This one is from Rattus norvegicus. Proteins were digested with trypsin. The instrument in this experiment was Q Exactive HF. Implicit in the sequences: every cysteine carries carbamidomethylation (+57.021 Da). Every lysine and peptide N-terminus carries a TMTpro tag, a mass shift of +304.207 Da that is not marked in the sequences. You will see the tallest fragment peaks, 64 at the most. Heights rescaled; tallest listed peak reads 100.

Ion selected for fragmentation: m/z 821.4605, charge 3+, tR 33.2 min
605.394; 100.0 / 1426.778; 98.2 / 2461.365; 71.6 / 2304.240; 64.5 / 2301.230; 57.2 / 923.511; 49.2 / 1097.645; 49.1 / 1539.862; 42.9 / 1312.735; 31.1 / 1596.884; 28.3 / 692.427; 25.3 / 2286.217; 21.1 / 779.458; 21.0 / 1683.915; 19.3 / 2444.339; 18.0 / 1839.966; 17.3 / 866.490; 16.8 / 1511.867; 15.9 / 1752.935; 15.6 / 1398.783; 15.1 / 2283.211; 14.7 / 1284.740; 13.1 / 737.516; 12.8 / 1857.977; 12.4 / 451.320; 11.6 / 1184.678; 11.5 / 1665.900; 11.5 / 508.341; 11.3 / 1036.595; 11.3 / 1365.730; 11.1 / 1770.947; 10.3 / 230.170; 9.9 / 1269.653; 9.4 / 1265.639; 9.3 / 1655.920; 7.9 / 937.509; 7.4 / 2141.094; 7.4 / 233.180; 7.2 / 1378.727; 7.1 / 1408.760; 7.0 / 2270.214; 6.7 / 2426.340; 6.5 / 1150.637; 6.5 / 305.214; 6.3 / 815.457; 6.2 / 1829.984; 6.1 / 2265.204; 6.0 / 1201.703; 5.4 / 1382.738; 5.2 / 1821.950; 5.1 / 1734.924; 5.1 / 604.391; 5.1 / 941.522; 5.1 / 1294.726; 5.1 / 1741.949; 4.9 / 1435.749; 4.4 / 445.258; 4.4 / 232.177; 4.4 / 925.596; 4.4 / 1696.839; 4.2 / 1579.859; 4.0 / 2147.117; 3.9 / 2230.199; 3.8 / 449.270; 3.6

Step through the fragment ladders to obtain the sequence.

The neutral mass of the precursor (m/z 821.4605, 3+) is 2461.360 Da.

With water plus a proton (19.018) as the starting point, the y ladder from the C-terminus reads:
y1 451.320: +432.302 = K(+304.21)
y2 508.341: +57.021 = G
y3 605.394: +97.053 = P
y4 692.427: +87.033 = S
y5 779.458: +87.031 = S
y6 866.490: +87.032 = S
y7 923.511: +57.021 = G
y8 1036.595: +113.084 = L/I
y9 1150.637: +114.042 = N
y11 1365.730: +215.093 = a gap, perhaps N + T, or Q + S
How far from the last y ion to MH+? 1096.64 = a gap of unknown composition

b series, read from the N-terminus, beginning at a proton (1.007):
b1 737.516: +736.509 = K(+304.21) with the terminal +304.21
b3 925.596: +188.080 = a gap, perhaps G + M, or S + T
b5 1097.645: +172.049 = a gap, perhaps D + G
b6 1184.678: +87.033 = S
b7 1312.735: +128.057 = Q
b8 1426.778: +114.043 = N
b9 1539.862: +113.084 = L/I
b10 1596.884: +57.022 = G
b11 1683.915: +87.031 = S
b12 1770.947: +87.032 = S
b13 1857.977: +87.030 = S
Beyond the last b ion, up to the whole peptide (MH+, less water): 586.38 = a gap of unknown composition

Partial sequence: K<188.080><172.049>SQNLGSSSPGK. L = Leu or Ile.

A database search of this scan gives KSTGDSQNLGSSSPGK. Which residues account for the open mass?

188.080 Da is ST, whose residues add up to 188.080.
172.049 Da is GD, whose residues add up to 172.048.
Its calculated mass is 2461.359 Da, and the precursor gives 2461.360.

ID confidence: 0.99
Peaks accounted for: 305.214 (cleaved tag) | 451.320 (y1) | 508.341 (y2) | 605.394 (y3) | 692.427 (y4) | 737.516 (b1) | 779.458 (y5) | 815.457 (p-H2O^3+) | 866.490 (y6) | 923.511 (y7) | 925.596 (b3) | 1036.595 (y8) | 1097.645 (b5) | 1150.637 (y9) | 1184.678 (b6) | 1284.740 (a7) | 1294.726 (b7-H2O) | 1312.735 (b7) | 1365.730 (y11) | 1398.783 (a8) | 1408.760 (b8-H2O) | 1426.778 (b8) | 1511.867 (a9) | 1539.862 (b9) | 1579.859 (b10-NH3) | 1596.884 (b10) | 1655.920 (a11) | 1665.900 (b11-H2O) | 1683.915 (b11) | 1752.935 (b12-H2O) | 1770.947 (b12) | 1829.984 (a13) | 1839.966 (b13-H2O) | 1857.977 (b13)